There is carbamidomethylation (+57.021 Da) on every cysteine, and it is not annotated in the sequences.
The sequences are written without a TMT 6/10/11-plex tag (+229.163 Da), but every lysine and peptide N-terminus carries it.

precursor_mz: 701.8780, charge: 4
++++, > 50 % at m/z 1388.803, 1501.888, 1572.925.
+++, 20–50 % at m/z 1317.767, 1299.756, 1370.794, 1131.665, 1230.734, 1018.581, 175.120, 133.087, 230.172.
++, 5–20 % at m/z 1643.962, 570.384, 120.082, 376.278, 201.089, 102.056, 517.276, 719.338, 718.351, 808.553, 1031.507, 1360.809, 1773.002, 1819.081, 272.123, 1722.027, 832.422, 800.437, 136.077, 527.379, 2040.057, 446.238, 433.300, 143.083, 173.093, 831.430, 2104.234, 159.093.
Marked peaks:
175.120 → y1 +R
446.238 → y4 +AAE
517.276 → y5 +A
719.338 → y7 +SN[Deamidated]
832.422 → y8 +L
1018.581 → b5
1131.665 → b6 +L
1230.734 → b7 +V
1317.767 → b8 +S
1388.803 → b9 +A
1501.888 → b10 +I
1572.925 → b11 +A
1643.962 → b12 +A
1773.002 → b13 +E
1299.756 → b8-H2O
1370.794 → b9-H2O
1360.809 → a9
143.083 → AA internal
173.093 → AE-CO internal
201.089 → AE internal
102.056 → imm E
230.172 → cleaved tag
ID: MNKGELVSAIAAEAELSN[Deamidated]AAAER
Certainty: leaning
Could also be: MNKGELVSAIAAEAELSNAAAER selected as M+1, doubtful
Either deamidation, or the instrument picked a heavier isotope.
Protein: DNA-binding protein HU family (hupB3, Q0K1U9); Protein positions: 1-23; Protein's organism: Cupriavidus necator

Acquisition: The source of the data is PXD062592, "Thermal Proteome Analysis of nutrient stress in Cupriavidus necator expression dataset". This one is from Cupriavidus necator H16. Sample details: strain: H16; material: cells. Peptides were generated by digestion with trypsin. Data were collected on Q Exactive. Charge deconvolution was applied to those fragments whose charge was readable.